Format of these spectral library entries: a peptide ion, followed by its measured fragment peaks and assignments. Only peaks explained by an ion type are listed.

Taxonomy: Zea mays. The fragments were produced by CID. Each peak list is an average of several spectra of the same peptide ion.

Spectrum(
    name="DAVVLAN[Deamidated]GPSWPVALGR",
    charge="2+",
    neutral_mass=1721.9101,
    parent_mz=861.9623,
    mz=[286.134, 345.220, 385.201, 399.218, 416.255, 470.290, 498.285, 541.329, 569.321, 612.374, 613.312, 669.852, 719.386, 741.367, 798.449, 982.534, 1039.555, 1154.580, 1225.617, 1338.704],
    I=[53, 14, 81, 21, 21, 12, 66, 12, 58, 100, 20, 29, 22, 30, 18, 55, 22, 78, 64, 22],
    ann=["b(3)", "y(3)", "b(4)", "int. VLAN[Deamidated]", "y(4)", "a(5)", "b(5)", "a(6)", "b(6)", "y(6)", "y(12)++", "y(13)++", "y(14)++", "b(8)", "y(7)", "y(9)", "y(10)", "y(11)", "y(12)", "y(13)"]
)
Estimated confidence: very high

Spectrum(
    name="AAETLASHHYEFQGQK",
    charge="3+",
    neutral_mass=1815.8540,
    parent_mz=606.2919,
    mz=[275.164, 460.249, 518.738, 582.604, 582.937, 587.260, 622.277, 630.781, 631.294, 666.297, 666.808, 714.332, 722.844, 736.351, 773.367, 828.886, 829.371, 837.885, 864.899, 873.404, 899.407, 900.431],
    I=[9, 18, 9, 11, 17, 11, 16, 36, 12, 44, 21, 12, 45, 28, 100, 15, 29, 100, 10, 17, 12, 17],
    ann=["y(2)", "y(4)", "y(8)++", "y(15)+++", "y(15)+++ isotope", "y(9)++", "y(10)-NH3++", "y(10)++", "y(10)++ isotope", "y(11)++", "y(11)++ isotope", "y(12)-NH3++", "y(12)++", "y(6)", "y(13)++", "y(14)-H2O++", "y(14)-NH3++", "y(14)++", "y(15)-NH3++", "y(15)++", "y(7)", "b(9)-H2O"]
)
Estimated confidence: very high

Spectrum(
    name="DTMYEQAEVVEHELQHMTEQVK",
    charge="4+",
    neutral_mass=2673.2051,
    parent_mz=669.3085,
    mz=[217.082, 330.106, 348.118, 604.319, 615.282, 615.532, 636.311, 678.995, 722.007, 735.360, 754.853, 776.358, 804.386, 820.040, 853.920, 918.437, 953.957, 954.456, 1009.474, 1017.993, 1082.504],
    I=[27, 23, 15, 19, 20, 18, 23, 44, 51, 18, 27, 100, 30, 49, 30, 45, 49, 62, 15, 28, 22],
    ann=["b(2)", "b(3)-H2O", "b(3)", "y(5)", "y(20)++++", "y(20)++++ isotope", "y(16)+++", "y(17)+++", "y(18)+++", "y(6)", "y(12)++", "y(19)+++", "y(13)++", "y(20)+++", "y(14)++", "y(15)++", "y(16)++", "y(16)++ isotope", "y(17)-NH3++", "y(17)++", "y(18)++"]
)
Estimated confidence: very high

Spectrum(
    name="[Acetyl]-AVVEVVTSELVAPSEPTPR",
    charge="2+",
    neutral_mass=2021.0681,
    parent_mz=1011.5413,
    mz=[328.182, 330.162, 441.237, 470.260, 540.295, 599.308, 686.315, 712.423, 722.395, 740.412, 783.389, 791.425, 809.424, 854.430, 938.463, 953.495, 954.512, 956.473, 1051.568, 1066.606, 1069.579, 1168.650, 1195.608, 1196.628, 1282.650, 1283.634, 1383.693, 1482.748],
    I=[5, 4, 9, 3, 38, 10, 3, 4, 11, 73, 100, 10, 8, 62, 18, 26, 15, 4, 4, 4, 11, 16, 12, 4, 8, 4, 3, 10],
    ann=["int. VVE", "int. SEL", "b(4)", "y(4)", "b(5)", "y(5)", "y(6)", "a(7)", "b(7)-H2O", "b(7)", "y(7)", "y(15)++", "b(8)-H2O", "y(8)", "b(9)-H2O", "y(9)", "y(9) isotope", "b(9)", "b(10)-H2O", "y(10)", "b(10)", "b(11)", "y(11)", "y(11) isotope", "y(12)", "y(12) isotope", "y(13)", "y(14)"]
)
Estimated confidence: very high